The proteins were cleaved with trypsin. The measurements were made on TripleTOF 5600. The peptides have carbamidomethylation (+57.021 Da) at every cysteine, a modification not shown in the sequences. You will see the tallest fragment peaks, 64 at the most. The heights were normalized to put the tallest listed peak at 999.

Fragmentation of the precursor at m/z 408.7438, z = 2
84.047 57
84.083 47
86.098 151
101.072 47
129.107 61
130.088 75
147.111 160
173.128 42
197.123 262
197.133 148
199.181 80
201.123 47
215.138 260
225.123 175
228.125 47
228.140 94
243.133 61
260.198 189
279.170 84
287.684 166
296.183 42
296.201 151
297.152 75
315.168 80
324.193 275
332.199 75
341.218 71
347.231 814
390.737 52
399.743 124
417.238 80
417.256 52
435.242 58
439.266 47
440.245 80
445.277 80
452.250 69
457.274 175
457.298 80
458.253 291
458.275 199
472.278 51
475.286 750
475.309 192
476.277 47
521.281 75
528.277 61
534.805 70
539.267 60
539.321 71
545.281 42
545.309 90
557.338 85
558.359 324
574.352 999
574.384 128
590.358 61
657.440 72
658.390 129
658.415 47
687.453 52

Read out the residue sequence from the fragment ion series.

Since the precursor at m/z 408.7438 has charge 2+, its neutral mass is 815.473 Da.

y series, read from the C-terminus, starting from water plus a proton (19.018):
y1 147.111: +128.093 = K
y2 260.198: +113.087 = L/I
y3 347.231: +87.033 = S
y4 475.286: +128.055 = Q
y5 574.352: +99.066 = V
y6 687.453: +113.101 = L/I
Remainder from the last y ion to MH+: 129.03 = E

Result: ELVQSLK, 815.475 Da (calculated). The ladders do not distinguish L from I.

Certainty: 0.95
Fragment assignments: 86.098 immonium L/I | 101.072 immonium Q | 130.088 y1-NH3 | 147.111 y1 | 173.128 int(SL-CO) | 201.123 int(SL) | 215.138 a2 | 225.123 b2-H2O | 243.133 b2 | 260.198 y2 | 279.170 y5-NH3++ | 287.684 y5++ | 315.168 int(VQS) | 324.193 b3-H2O | 341.218 int(LVQ) | 347.231 y3 | 399.743 prec-H2O++ | 452.250 b4-H2O | 457.274 y4-H2O | 458.253 y4-NH3 | 475.286 y4 | 557.338 y5-NH3 | 574.352 y5 | 687.453 y6